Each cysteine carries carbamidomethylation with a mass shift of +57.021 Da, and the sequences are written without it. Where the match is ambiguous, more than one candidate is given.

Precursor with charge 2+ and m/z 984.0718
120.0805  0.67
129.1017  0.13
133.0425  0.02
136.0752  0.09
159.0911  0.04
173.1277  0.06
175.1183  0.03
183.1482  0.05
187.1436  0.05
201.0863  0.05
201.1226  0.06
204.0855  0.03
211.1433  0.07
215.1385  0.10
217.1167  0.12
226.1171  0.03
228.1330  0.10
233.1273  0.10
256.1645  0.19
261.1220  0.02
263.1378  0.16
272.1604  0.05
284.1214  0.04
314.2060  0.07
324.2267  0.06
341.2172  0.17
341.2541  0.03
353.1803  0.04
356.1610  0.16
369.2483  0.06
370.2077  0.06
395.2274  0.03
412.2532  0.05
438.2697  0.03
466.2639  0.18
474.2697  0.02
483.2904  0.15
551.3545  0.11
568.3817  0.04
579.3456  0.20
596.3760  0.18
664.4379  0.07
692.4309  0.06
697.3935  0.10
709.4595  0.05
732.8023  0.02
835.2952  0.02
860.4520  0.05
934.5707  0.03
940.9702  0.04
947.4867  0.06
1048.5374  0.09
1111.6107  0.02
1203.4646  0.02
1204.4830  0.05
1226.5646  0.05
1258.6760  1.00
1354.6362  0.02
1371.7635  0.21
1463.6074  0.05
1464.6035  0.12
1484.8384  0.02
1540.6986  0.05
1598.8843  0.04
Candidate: AAILNLLPITSYPRPQVT
Confidence: 0.99
Competing matches: -
Elemental formula: C91H151N23O25
Bonds covered: 9 of 17
Protein match: Protein sidekick-1 (SDK1, Q7Z5N4)
Protein's organism: Homo sapiens
Peak labels: 136.0752 -> immonium Y, 183.1482 -> internal-LP-CO, 187.1436 -> internal-IT-CO, 201.1226 -> y2-H2O, 211.1433 -> internal-LP, 215.1385 -> internal-IT, 226.1171 -> internal-PQ, 228.1330 -> internal-LN, 233.1273 -> internal-YP-CO, 256.1645 -> b3, 261.1220 -> internal-YP, 324.2267 -> internal-LLP, 341.2172 -> internal-ILN, 341.2541 -> a4, 369.2483 -> b4, 412.2532 -> internal-AILN, 438.2697 -> internal-NLLP, 466.2639 -> b5-NH3, 483.2904 -> b5, 568.3817 -> a6, 579.3456 -> b6-NH3, 596.3760 -> b6, 692.4309 -> b7-NH3, 697.3935 -> y6, 709.4595 -> b7, 860.4520 -> y7, 947.4867 -> y8, 1048.5374 -> y9, 1258.6760 -> y11, 1371.7635 -> y12, 1484.8384 -> y13, 1598.8843 -> y14

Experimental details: Taxon: Homo sapiens. Experimental condition: material: urine; clinical group: healthy; extract: protein fraction (ultrafiltration retentate, digested); fraction: fraction 3-5; method: LC-MS/MS, Q Exactive. Acquired with HCD fragmentation.